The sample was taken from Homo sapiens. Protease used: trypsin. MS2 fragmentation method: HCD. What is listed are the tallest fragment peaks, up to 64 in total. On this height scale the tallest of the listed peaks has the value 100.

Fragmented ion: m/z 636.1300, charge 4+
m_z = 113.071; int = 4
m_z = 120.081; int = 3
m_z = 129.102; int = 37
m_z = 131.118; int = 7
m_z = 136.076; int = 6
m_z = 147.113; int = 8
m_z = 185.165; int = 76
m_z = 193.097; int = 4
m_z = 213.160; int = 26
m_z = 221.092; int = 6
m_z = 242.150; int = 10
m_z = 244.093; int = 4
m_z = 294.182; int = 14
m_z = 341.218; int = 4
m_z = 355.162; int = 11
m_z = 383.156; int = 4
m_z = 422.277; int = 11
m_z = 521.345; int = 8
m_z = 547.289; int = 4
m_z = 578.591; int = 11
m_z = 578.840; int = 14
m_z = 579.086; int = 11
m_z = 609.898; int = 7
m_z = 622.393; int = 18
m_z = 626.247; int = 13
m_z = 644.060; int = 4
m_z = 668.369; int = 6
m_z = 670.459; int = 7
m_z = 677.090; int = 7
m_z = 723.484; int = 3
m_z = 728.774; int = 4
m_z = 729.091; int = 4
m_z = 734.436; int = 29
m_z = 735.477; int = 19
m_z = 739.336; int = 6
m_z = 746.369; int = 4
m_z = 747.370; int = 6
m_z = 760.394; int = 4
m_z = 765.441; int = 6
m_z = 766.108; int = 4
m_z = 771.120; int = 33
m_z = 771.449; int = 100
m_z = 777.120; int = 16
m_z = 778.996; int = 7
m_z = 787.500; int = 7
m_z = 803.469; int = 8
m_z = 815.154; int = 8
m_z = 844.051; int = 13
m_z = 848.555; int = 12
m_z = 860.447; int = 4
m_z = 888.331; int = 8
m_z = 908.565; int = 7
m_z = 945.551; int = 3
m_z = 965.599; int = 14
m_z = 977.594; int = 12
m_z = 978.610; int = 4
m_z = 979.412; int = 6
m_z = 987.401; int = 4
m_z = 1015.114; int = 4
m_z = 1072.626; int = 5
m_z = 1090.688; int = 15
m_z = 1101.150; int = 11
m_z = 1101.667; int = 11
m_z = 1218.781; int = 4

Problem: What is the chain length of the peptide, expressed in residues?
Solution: 22 residues.

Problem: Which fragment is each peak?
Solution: y1 at 147.113, y2 at 294.182, y3 at 422.277, y4 at 521.345, y5 at 622.393, y6 at 735.477, y7 at 848.555, y8 at 977.594, y9 at 1090.688, y10 at 1218.781, y10 2+ at 609.898, y12 2+ at 723.484, y13 2+ at 787.500, y14 2+ at 844.051, y15 2+ at 908.565, y16 2+ at 965.599, y16 3+ at 644.060, y17 2+ at 1015.114, y17 3+ at 677.090, y18 2+ at 1072.626, y19 2+ at 1101.150, y19 3+ at 734.436, y20 3+ at 777.120, b2 at 213.160, b3 at 341.218, y1-H2O at 129.102, y13-NH3 2+ at 778.996, a2 at 185.165, internal LQ at 242.150, internal NE at 244.093, Imm-F at 120.081

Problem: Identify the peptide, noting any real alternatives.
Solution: VLQGDVNEIQKVKLEILTVKFK
Probability: 99%
Competing matches: none found

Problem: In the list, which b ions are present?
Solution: b2 and b3.

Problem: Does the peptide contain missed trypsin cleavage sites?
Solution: The sequence shows 3: after K11, K13 and K20.

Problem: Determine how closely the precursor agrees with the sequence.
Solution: The m/z should be 636.1308 in theory, so the error is -1.3 ppm.

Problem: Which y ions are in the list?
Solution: y1, y2, y3, y4, y5, y6, y7, y8, y9, y10, y12, y13, y14, y15, y16, y17, y18, y19 and y20.